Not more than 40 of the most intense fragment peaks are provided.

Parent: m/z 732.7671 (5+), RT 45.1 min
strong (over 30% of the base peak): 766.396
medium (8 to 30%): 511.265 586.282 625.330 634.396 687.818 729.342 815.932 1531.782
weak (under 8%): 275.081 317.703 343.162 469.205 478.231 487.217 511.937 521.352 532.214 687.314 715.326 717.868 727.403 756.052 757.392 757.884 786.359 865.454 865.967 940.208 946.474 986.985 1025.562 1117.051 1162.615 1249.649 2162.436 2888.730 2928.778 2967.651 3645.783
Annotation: NC(cam) internal = 275.081 | DLN internal = 343.162 | y13+++ = 511.265 | PSSSQV internal = 586.282 | y10++ = 625.330 | y12++ = 717.868 | y5+ = 727.403 | b7+ = 729.342 | y13-H2O++ = 757.392 | y13-NH3++ = 757.884 | y13++ = 766.396 | y14++ = 815.932 | y15++ = 865.454 | y8+ = 1025.562 | y9+ = 1162.615 | y10+ = 1249.649 | y13+ = 1531.782
Assignment: IEPSSSQVAEGQTLDLNC(cam)VVPGQSHAQVTWHKR via the M+1 peak, probability 85%
Explained intensity: 67%; Bonds covered: 9 of 32; Protein: Basement membrane-specific heparan sulfate proteoglycan core protein (HSPG2, P98160); Location: 2345-2377; Measured neutral mass: 3658.799 Da (M+1 peak)

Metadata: The sample under study is from Homo sapiens. Recorded for this sample: strain: MDA-MB-231; material: conditioned medium (secretome); method: SILAC, Q Exactive. Proteolysis was carried out with trypsin. Method used for fragmentation: HCD.